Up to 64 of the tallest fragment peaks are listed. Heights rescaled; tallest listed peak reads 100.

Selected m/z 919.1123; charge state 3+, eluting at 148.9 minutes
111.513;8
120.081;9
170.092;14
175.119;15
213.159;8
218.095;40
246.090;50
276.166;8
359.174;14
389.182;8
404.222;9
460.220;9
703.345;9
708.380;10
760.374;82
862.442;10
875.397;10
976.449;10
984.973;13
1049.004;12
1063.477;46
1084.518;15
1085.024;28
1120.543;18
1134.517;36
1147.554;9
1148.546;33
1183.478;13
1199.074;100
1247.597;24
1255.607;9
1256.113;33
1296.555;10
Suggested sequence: NMITGAAQMDGAILVIASTDGPMAQTR with a sodium ion in place of a proton (+21.982 Da) (unlocalised)
Reliability: 0.90
Measured neutral mass: 2754.315 Da
What each peak is:
175.119 y1
213.159 internal LV
218.095 a2
246.090 b2
276.166 y2
359.174 b3
404.222 y3
460.220 b4
703.345 y6
760.374 y7
875.397 y8
976.449 y9
984.973 y19++
1049.004 y20++
1063.477 y10
1084.518 y21++
1085.024 y21++ M+1
1134.517 y11
1148.546 y23++
1183.478 b12
1199.074 y24++
1247.597 y12
1255.607 y25++
1296.555 b13

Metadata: Sample conditions: organism: microbial mat metagenome (Epsilon- and Gammaproteobacteria); material: filamentous microbial biofilm; setting: shallow-water marine gas vent, about 3 m depth; extract: total protein, Laemmli buffer and urea, in-gel trypsin digest; method: label-free nanoLC-MS/MS, C18, Q Exactive HF, data-dependent acquisition. The digesting enzyme was trypsin.